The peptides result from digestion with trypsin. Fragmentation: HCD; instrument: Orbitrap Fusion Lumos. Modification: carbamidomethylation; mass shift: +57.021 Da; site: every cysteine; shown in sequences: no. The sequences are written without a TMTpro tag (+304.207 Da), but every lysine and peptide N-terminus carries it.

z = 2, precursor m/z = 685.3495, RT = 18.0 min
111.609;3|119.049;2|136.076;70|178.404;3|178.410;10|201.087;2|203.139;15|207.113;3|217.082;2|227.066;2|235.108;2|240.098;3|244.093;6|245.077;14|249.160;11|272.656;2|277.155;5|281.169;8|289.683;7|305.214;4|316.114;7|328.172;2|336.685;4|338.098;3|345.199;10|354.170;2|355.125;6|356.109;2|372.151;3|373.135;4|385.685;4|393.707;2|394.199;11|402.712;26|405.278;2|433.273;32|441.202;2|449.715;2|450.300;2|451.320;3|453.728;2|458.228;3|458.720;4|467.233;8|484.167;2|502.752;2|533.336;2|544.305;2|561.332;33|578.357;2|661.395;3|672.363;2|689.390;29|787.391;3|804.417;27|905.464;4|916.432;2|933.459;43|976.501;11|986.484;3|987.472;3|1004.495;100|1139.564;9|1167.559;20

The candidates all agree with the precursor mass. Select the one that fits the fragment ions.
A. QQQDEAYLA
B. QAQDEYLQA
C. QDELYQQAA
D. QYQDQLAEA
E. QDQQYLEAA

A, that is, QQQDEAYLA. Matched b and y ions stand at 8 for A, 1 for B, 1 for C, 1 for D and 2 for E.

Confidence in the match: 0.99
Fragment annotation: 203.139 y2; 433.273 b1; 561.332 b2; 689.390 b3; 804.417 b4; 933.459 b5; 1004.495 b6; 1167.559 b7; 544.305 b2-17; 672.363 b3-17; 787.391 b4-17; 916.432 b5-17; 986.484 b6-18; 987.472 b6-17; 405.278 a1; 533.336 a2; 661.395 a3; 905.464 a5; 976.501 a6; 1139.564 a7; 201.087 EA internal; 207.113 AY-28 internal; 217.082 DE-28 internal; 227.066 DE-18 internal; 235.108 AY internal; 244.093 QD internal; 245.077 DE internal; 249.160 YL-28 internal; 277.155 YL internal; 316.114 DEA internal; 355.125 QDE-18 internal; 372.151 QQD internal; 373.135 QDE internal; 136.076 imm(Y); 305.214 tag ion